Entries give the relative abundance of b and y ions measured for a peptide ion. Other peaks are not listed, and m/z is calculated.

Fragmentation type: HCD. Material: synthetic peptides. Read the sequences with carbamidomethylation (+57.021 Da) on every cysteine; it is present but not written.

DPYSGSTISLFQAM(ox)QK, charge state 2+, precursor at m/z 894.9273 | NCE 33
```text
213.087;100 "b2",
968.487;96 "y8",
376.150;61 "b3",
493.244;56 "y4",
768.371;52 "y6",
621.302;45 "y5",
1413.704;45 "y13",
1326.672;43 "y12",
147.113;39 "y1",
422.207;38 "y3",
463.182;32 "b4",
1081.571;29 "y9",
1182.619;29 "y10",
881.455;23 "y7",
1269.651;21 "y11",
520.204;20 "b5",
607.236;18 "b6",
275.171;16 "y2",
708.284;10 "b7",
1576.768;10 "y14",
821.368;9 "b8"
```

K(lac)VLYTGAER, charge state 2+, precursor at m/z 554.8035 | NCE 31
```text
809.415;100 "y7",
696.331;49 "y6",
300.192;39 "b2",
533.268;19 "y5",
908.484;15 "y8",
413.276;15 "b3",
175.119;13 "y1",
432.220;9 "y4",
348.669;1 "y6(2+)",
375.199;1 "y3",
304.162;1 "y2",
576.339;1 "b4",
734.408;1 "b6",
405.211;1 "y7(2+)",
267.138;1 "y5(2+)",
677.387;1 "b5"
```

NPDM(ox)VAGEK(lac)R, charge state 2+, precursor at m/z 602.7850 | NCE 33
```text
175.119;100 "y1",
212.103;31 "b2",
545.763;13 "y9(2+)",
632.336;11 "y5",
878.440;11 "y7",
1030.451;9 "b9",
731.405;8 "y6",
504.278;7 "y3",
561.299;7 "y4",
327.130;5 "b3",
375.235;5 "y2",
366.206;3 "y6(2+)"
```

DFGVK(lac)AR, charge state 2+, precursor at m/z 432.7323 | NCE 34
```text
602.362;100 "y5",
446.272;32 "y3",
175.119;13 "y1",
545.341;13 "y4",
263.103;12 "b2",
320.124;8 "b3",
246.156;8 "y2",
273.174;1 "y4(2+)",
749.430;1 "y6",
375.219;1 "y6(2+)"
```

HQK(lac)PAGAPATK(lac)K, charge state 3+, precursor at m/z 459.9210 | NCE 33
```text
616.366;100 "y5",
308.687;92 "y5(2+)",
466.241;78 "b3",
691.352;63 "b6",
519.314;49 "y4",
448.277;44 "y3",
282.150;43 "b4(2+)",
347.229;31 "y2",
317.669;24 "b5(2+)",
266.125;21 "b2",
147.113;21 "y1",
346.180;20 "b6(2+)",
762.389;19 "b7",
233.624;12 "b3(2+)",
744.425;11 "y7",
430.225;5 "b8(2+)",
634.331;5 "b5",
687.404;3 "y6",
815.462;3 "y8"
```

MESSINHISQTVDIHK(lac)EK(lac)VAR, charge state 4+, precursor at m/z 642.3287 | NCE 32
```text
769.408;100 "y19(3+)",
827.942;89 "y13(2+)",
261.090;76 "b2",
562.825;65 "y8(2+)",
506.283;55 "y7(2+)",
874.499;50 "y6",
175.119;38 "y1",
674.383;37 "y5",
812.422;37 "y20(3+)",
1011.558;32 "y7",
740.397;25 "y18(3+)",
620.338;21 "y9(2+)",
884.484;19 "y14(2+)",
669.872;17 "y10(2+)",
784.426;15 "y12(2+)",
246.156;13 "y2",
345.224;12 "y3",
1124.642;8 "y8",
711.387;7 "y17(3+)",
912.424;5 "b8",
400.174;4 "b7(2+)",
1010.035;4 "y16(2+)",
1654.876;4 "y13",
545.341;3 "y4",
348.122;3 "b3",
437.753;3 "y6(2+)",
1239.669;3 "y9",
292.171;3 "y6(3+)",
1338.738;3 "y10",
673.692;3 "y16(3+)",
548.238;2 "b5",
720.396;2 "y11(2+)",
1011.483;1 "b17(2+)",
1127.515;1 "b10"
```

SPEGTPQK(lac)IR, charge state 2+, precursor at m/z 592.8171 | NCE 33
```text
713.430;100 "y5",
871.500;54 "y7",
1000.542;38 "y8",
185.092;21 "b2",
175.119;16 "y1",
357.219;13 "y5(2+)",
549.301;13 "y9(2+)",
814.478;11 "y6",
314.135;10 "b3",
472.204;6 "b5",
288.203;6 "y2",
488.319;5 "y3",
616.378;4 "y4",
371.156;4 "b4",
1010.515;1 "b9"
```

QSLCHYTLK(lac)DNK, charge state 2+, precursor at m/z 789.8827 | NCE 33
```text
790.430;100 "y6",
261.156;17 "y2",
147.113;16 "y1",
953.494;11 "y7",
576.299;9 "y4",
689.383;7 "y5",
1090.553;5 "y8",
216.098;4 "b2"
```

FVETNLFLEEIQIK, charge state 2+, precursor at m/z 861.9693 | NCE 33
```text
1019.577;100 "y8",
247.144;66 "b2",
872.509;57 "y7",
759.425;40 "y6",
1347.752;33 "y11",
147.113;30 "y1",
501.340;30 "y4",
388.255;29 "y3",
1246.704;25 "y10",
1476.794;25 "y12",
260.197;24 "y2",
630.382;21 "y5",
1132.661;21 "y9",
376.187;19 "b3",
704.361;9 "b6"
```

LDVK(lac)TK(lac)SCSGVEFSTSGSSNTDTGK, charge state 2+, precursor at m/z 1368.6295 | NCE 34
```text
953.417;100 "y10",
305.182;98 "y3",
1288.565;94 "y13",
866.385;91 "y9",
722.332;72 "y7"
```

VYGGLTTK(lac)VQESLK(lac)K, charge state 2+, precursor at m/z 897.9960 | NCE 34
```text
1305.726;100 "y10",
903.515;83 "y7",
1204.678;77 "y9",
804.446;64 "y6",
347.229;57 "y2",
1103.631;53 "y8",
1532.853;49 "y13",
547.345;49 "y4",
147.113;36 "y1",
263.139;36 "b2",
676.388;32 "y5",
377.182;26 "b4",
460.313;15 "y3",
320.160;15 "b3",
1475.832;12 "y12",
490.266;8 "b5",
1418.810;8 "y11",
892.477;6 "b8",
591.314;6 "b6",
848.462;4 "y14(2+)",
1695.916;3 "y14"
```

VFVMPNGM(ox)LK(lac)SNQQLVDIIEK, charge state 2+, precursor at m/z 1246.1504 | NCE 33
```text
247.144;100 "b2",
346.213;53 "b3",
1286.695;28 "y11",
617.350;25 "y5",
389.239;22 "y3",
276.155;17 "y2",
716.419;16 "y6",
502.324;15 "y4",
1486.811;14 "y12",
1008.028;13 "y17(2+)",
147.113;12 "y1",
829.503;10 "y7",
1199.663;8 "y10",
957.562;6 "y8",
1599.895;6 "y13",
1085.620;3 "y9",
477.253;3 "b4"
```

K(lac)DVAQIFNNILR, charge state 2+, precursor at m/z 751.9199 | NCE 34
```text
1088.621;100 "y9",
316.150;100 "b2",
415.219;88 "b3",
776.441;87 "y6",
889.525;71 "y7",
1017.584;70 "y8",
1187.690;42 "y10",
175.119;29 "y1",
1302.716;27 "y11",
629.373;23 "y5",
486.256;17 "b4",
288.203;13 "y2",
515.330;9 "y4",
614.314;9 "b5",
401.287;7 "y3",
727.398;2 "b6"
```